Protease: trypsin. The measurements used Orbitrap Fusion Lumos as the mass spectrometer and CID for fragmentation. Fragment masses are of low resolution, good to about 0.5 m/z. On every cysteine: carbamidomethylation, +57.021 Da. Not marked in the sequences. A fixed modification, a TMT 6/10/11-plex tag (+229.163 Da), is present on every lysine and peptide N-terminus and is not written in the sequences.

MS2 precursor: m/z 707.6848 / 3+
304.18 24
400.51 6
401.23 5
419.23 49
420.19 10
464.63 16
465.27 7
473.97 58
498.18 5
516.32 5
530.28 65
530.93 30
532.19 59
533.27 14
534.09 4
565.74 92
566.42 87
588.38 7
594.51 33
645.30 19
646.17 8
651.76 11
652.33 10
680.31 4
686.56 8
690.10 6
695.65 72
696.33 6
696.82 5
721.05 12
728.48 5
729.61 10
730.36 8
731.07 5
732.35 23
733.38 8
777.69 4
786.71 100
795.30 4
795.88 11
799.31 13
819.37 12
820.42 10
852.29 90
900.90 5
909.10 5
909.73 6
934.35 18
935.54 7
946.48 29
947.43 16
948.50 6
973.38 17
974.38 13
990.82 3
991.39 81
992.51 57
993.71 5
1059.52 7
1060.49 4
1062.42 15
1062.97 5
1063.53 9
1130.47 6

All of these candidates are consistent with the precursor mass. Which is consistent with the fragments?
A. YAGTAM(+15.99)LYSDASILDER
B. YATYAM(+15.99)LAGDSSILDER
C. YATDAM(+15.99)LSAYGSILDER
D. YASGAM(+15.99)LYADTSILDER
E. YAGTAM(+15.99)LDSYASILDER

The answer is YATYAM(+15.99)LAGDSSILDER, option B. Matches (b and y ions) = 6 for A, 17 for B, 9 for C, 7 for D and 6 for E.

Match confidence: very strong
Ion assignments: 304.18 is y2 | 419.23 is y3 | 420.19 is y3 M+1 | 532.19 is y4 | 533.27 is y4 M+1 | 565.74 is b8(2+) | 588.38 is y11(2+) | 594.51 is b9(2+) | 645.30 is y5 | 646.17 is y5 M+1 | 651.76 is b10(2+) | 686.56 is b11-H2O(2+) | 695.65 is b11(2+) | 728.48 is b4 | 732.35 is y6 | 733.38 is y6 M+1 | 795.88 is b13(2+) | 799.31 is b5 | 819.37 is y7 | 852.29 is b14(2+) | 934.35 is y8 | 935.54 is y8 M+1 | 946.48 is b6 | 947.43 is b6 M+1 | 991.39 is y9 | 992.51 is y9 M+1 | 1059.52 is b7 | 1060.49 is b7 M+1 | 1062.42 is y10 | 1130.47 is b8